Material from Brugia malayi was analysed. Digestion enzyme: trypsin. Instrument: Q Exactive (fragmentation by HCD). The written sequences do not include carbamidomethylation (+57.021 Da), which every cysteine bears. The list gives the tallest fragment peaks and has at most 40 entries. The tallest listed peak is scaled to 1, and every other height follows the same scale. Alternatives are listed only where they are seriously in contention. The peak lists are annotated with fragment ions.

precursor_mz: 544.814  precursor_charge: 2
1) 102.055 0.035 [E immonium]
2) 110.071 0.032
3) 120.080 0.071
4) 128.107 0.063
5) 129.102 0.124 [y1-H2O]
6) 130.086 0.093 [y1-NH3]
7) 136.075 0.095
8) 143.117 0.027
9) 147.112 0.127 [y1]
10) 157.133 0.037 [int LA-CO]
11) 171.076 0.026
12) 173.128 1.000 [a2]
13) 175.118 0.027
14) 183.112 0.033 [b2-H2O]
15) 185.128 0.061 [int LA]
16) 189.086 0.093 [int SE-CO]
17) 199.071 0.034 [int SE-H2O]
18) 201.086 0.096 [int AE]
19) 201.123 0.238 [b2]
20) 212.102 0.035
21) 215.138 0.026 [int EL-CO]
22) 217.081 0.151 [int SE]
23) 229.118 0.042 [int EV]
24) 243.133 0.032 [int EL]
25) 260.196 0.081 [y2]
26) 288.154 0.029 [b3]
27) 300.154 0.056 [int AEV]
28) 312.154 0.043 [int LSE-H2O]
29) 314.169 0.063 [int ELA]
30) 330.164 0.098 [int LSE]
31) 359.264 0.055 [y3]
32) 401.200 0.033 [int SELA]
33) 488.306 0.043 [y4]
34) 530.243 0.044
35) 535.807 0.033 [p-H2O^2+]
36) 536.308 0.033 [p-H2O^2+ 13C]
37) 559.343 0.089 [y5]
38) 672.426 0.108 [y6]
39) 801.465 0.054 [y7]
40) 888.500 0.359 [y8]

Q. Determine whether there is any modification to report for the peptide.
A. Modifications to report: none.

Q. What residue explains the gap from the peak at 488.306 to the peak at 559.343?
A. For a gap of 71.037, the match is alanine (A), with residue mass 71.037.

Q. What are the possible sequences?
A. {"SLSELAEVLK": "99%"}

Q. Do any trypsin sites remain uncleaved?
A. There are none.